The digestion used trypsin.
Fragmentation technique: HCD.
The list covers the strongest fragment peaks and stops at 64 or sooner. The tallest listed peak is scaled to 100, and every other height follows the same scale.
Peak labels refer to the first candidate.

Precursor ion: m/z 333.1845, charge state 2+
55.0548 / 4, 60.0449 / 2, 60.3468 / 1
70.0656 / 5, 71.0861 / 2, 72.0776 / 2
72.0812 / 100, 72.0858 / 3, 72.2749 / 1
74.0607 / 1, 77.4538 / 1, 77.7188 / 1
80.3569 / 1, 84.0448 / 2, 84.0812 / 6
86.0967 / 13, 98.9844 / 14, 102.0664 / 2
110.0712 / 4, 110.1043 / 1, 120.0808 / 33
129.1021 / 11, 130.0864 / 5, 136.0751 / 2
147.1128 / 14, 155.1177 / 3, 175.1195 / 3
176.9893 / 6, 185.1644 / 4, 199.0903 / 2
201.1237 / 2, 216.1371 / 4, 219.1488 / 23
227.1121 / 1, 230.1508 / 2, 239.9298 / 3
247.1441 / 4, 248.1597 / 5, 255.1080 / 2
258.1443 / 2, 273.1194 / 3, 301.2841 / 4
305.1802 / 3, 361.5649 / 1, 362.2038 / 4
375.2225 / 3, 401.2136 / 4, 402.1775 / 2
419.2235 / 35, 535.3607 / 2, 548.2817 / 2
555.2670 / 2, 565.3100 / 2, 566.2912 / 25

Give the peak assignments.
147.1128: y_1 +K, 305.1802: y_3 +AS, 362.2038: y_4 +G, 419.2235: y_5 +G, 566.2912: y_6 +F, 247.1441: b_2 +VF, 129.1021: y_1-H2O, 130.0864: y_1-NH3, 216.1371: y_2-H2O, 401.2136: y_5-H2O, 548.2817: y_6-H2O, 219.1488: a_2, 273.1194: int GGAS, 60.0449: imm. S, 72.0812: imm. V, 84.0812: imm. K-NH3, 120.0808: imm. F

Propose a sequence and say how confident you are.
VFGGASK (confidence 0.98)